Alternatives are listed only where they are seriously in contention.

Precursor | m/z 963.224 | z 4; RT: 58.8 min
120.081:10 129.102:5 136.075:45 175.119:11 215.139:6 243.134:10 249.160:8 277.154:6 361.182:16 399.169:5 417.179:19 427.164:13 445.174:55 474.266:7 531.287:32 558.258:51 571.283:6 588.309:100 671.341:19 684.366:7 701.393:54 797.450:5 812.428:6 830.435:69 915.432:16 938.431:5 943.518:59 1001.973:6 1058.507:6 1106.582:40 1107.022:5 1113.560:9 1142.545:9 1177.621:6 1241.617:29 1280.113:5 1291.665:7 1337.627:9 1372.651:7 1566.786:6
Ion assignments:
m/z 120.081: immonium F
m/z 136.075: immonium Y
m/z 175.119: y1+
m/z 215.139: internal TI
m/z 243.134: internal LE
m/z 249.160: internal YL-CO
m/z 277.154: internal YL
m/z 361.182: y3+
m/z 417.179: a4+
m/z 427.164: b4-H2O+
m/z 445.174: b4+
m/z 474.266: y4+
m/z 531.287: y5+
m/z 558.258: b5+
m/z 571.283: y6-NH3+
m/z 588.309: y6+
m/z 671.341: b6+
m/z 684.366: y7-NH3+
m/z 701.393: y7+
m/z 812.428: y8-H2O+
m/z 830.435: y8+
m/z 915.432: b24+++
m/z 943.518: y9+
m/z 1106.582: y10+
m/z 1107.022: b19++
m/z 1113.560: b10+
m/z 1142.545: b20++
m/z 1177.621: y11+
m/z 1241.617: b11+
m/z 1280.113: b22++
m/z 1291.665: y12+
m/z 1372.651: b24++
m/z 1566.786: b14+
Potential peptides:
#1 C[Pyro-carbamidomethyl]STILLQGKEQPLDEEMKEAFQNAYLELGGLGER (70%)
Precursor neutral mass: 3848.867 Da

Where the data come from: The sample originates from Homo sapiens. Peptides were generated by digestion with trypsin. The instrument was Q Exactive, and the fragmentation method was HCD.